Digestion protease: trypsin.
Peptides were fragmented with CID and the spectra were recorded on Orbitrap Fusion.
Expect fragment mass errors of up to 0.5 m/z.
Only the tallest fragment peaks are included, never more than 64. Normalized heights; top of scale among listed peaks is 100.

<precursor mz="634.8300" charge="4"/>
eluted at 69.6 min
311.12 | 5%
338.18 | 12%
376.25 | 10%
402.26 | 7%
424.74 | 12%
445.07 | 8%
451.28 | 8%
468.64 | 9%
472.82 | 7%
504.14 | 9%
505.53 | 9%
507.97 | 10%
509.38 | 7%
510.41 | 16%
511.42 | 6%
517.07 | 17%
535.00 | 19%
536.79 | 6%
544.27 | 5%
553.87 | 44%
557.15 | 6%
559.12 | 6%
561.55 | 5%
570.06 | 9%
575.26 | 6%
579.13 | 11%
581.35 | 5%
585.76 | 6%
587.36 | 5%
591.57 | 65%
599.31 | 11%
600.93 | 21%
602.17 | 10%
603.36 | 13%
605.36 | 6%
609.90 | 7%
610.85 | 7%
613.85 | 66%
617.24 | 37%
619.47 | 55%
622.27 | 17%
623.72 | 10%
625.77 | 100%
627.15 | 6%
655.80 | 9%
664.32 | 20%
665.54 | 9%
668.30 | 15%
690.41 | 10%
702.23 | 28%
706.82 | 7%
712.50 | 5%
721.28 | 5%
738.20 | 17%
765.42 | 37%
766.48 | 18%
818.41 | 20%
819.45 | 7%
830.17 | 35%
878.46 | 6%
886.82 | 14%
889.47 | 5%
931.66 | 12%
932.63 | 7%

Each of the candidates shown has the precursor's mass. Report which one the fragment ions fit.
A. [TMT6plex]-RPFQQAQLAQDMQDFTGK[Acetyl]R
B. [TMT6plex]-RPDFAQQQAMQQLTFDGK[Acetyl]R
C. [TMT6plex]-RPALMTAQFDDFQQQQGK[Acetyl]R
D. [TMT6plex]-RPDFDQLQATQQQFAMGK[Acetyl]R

B. How many b and y ions match? 5 for A, 12 for B, 5 for C and 5 for D.

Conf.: firm, 99%
Annotated peaks: 402.26 -> y3, 472.82 -> b6^2, 517.07 -> y4, 536.79 -> b7^2, 581.35 -> b3-NH3, 600.93 -> b8^2, 664.32 -> y5, 702.23 -> b10^2, 765.42 -> y6, 766.48 -> y6 iso1, 830.17 -> b12^2, 878.46 -> y7, 886.82 -> b13^2